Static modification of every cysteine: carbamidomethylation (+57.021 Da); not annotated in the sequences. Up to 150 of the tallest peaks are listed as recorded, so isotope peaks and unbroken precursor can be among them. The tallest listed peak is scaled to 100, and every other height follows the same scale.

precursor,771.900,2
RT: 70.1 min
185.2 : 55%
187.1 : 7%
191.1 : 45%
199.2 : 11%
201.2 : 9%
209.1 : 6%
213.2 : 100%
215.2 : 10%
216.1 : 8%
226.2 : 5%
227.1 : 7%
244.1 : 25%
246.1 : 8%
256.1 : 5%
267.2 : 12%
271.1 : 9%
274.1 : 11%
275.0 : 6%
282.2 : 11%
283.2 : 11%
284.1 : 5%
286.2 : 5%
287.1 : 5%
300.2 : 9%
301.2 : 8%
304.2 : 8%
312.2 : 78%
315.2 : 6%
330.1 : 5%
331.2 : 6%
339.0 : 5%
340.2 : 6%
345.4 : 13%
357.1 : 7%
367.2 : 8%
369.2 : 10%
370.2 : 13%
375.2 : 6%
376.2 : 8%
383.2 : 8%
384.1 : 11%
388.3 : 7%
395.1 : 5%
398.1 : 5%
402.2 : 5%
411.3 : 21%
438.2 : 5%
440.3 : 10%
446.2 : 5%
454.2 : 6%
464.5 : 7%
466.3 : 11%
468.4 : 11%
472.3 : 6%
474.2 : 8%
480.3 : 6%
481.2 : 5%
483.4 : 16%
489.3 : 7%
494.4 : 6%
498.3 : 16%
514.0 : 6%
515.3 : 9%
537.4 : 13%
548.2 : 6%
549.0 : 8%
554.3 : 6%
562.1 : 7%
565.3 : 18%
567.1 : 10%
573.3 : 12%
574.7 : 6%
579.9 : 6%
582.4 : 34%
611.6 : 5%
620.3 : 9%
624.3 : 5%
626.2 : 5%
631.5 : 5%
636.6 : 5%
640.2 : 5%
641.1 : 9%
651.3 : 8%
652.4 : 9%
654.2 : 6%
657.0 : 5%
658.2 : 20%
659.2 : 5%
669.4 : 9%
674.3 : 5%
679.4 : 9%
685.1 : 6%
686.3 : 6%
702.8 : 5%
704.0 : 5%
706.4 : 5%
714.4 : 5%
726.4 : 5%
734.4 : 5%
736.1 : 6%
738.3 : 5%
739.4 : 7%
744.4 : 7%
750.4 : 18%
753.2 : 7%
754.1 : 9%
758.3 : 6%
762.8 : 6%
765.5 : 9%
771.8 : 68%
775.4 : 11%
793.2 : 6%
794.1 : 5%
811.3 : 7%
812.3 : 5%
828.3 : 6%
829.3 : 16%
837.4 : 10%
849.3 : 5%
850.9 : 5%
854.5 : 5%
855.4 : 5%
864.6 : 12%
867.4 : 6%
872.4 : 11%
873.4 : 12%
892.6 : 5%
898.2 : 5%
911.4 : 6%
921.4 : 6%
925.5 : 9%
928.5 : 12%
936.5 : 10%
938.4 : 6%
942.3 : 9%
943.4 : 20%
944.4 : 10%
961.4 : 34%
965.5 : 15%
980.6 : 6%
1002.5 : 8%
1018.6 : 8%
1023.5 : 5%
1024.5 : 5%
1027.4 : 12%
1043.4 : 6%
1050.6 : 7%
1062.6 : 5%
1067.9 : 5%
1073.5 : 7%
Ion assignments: 185.2 -> a2+, 191.1 -> y2+, 213.2 -> b2+, 286.2 -> y3-H2O+, 304.2 -> y3+, 312.2 -> b3+, 411.3 -> b4+, 440.3 -> a5+, 468.4 -> b5+, 554.3 -> a6+, 565.3 -> b6-NH3+, 582.4 -> b6+, 679.4 -> b7+ or y6+, 750.4 -> b8+, 775.4 -> y7-H2O+, 943.4 -> y9-H2O+, 961.4 -> y9+, 965.5 -> b10+
Top hit: VIVVGNPANTNCLTA
Confidence in the match: secure, 99%
Could also be: none close
Modifications: only the fixed ones
Share of listed intensity explained: 32%
Backbone bonds with an ion: 9 of 14
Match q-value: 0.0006
Organism: Mus musculus
Precursor neutral mass: 1541.785 Da
Cleavage: one end was not made by the enzyme

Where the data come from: The sample was obtained from Mus musculus. Sample details: material: oncogene-expressing (E1A, HRas G12V) mouse embryonic fibroblasts; genotype: control shRNA (Renilla); medium: DMEM with 10% FBS. Proteins were digested with trypsin. The instrument was Orbitrap Eclipse, and the fragmentation method was HCD. Fragment masses are of low resolution, good to about 0.5 m/z.